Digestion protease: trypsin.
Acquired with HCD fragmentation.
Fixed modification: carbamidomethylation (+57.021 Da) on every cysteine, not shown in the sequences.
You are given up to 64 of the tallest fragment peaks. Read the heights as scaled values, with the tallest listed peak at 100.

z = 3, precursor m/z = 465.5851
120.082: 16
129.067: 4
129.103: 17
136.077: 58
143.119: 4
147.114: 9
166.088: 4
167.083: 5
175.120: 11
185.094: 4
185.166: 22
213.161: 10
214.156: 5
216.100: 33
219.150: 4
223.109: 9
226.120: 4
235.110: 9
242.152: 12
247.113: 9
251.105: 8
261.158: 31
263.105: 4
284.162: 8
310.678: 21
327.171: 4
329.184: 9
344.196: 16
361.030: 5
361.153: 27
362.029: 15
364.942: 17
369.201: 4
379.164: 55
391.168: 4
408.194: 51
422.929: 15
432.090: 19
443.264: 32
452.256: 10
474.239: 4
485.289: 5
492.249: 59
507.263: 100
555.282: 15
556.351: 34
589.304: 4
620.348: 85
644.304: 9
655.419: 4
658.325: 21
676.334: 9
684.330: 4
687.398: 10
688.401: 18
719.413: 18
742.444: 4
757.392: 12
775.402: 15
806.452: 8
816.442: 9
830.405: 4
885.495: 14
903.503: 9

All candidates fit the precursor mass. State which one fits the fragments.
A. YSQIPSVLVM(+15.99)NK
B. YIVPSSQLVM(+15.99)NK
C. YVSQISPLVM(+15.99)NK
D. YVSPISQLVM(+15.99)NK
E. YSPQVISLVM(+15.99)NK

The answer is A, YSQIPSVLVM(+15.99)NK. Ion matches (b and y): 16 for A, 7 for B, 7 for C, 7 for D and 8 for E.

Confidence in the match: confident, 99%
Peak assignments: 129.103 -> y1-H2O | 136.077 -> imm(Y) | 147.114 -> y1 | 167.083 -> internal PS-H2O | 185.094 -> internal PS | 185.166 -> internal VL-CO | 213.161 -> internal VL | 214.156 -> internal QI-CO | 216.100 -> internal SQ | 223.109 -> a2 | 242.152 -> internal QI | 247.113 -> internal VM(+15.99) | 251.105 -> b2 | 261.158 -> y2 | 284.162 -> internal PSV | 310.678 -> y5(2+) | 329.184 -> internal SQI | 344.196 -> y3-CH4SO | 361.153 -> b3-H2O | 379.164 -> b3 | 391.168 -> y3-NH3 | 408.194 -> y3 | 443.264 -> y4-CH4SO | 452.256 -> y8(2+) | 474.239 -> b4-H2O | 492.249 -> b4 | 507.263 -> y4 | 556.351 -> y5-CH4SO | 589.304 -> b5 | 620.348 -> y5 | 655.419 -> y6-CH4SO | 658.325 -> b6-H2O | 676.334 -> b6 | 719.413 -> y6 | 757.392 -> b7-H2O | 775.402 -> b7 | 806.452 -> y7 | 885.495 -> y8-H2O | 903.503 -> y8